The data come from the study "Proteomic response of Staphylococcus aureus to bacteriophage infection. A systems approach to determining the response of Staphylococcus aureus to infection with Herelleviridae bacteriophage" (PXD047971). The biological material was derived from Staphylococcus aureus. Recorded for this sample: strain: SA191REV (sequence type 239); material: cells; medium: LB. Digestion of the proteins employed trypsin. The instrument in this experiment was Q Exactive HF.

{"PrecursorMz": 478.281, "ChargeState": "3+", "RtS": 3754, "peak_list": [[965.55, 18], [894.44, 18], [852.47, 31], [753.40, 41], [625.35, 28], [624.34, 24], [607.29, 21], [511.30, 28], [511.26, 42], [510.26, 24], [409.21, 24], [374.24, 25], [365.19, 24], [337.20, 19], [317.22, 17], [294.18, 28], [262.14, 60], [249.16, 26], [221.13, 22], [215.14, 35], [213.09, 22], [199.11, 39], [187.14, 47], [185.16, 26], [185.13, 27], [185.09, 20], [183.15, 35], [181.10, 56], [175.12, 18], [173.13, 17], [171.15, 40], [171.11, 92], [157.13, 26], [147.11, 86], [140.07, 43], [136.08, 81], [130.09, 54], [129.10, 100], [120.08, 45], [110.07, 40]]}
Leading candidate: LGVPTLVNQHGAVK
Match probability: 99%
Calculated mass: 1431.8198 Da
Explained intensity: 38%
Cleavages seen: 8 of 13
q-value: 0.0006
Organism: Staphylococcus aureus
Measured neutral mass: 1431.821 Da
Cleavage: one end was not made by the enzyme
Marked peaks: immonium H (110.07); y1-H2O (129.10); y1-NH3 (130.09); y1 (147.11); b2 (171.11); y3 (317.22); int(HGAV) (365.19); y4 (374.24); y5 (511.30); y7 (753.40); y8 (852.47); y9 (965.55)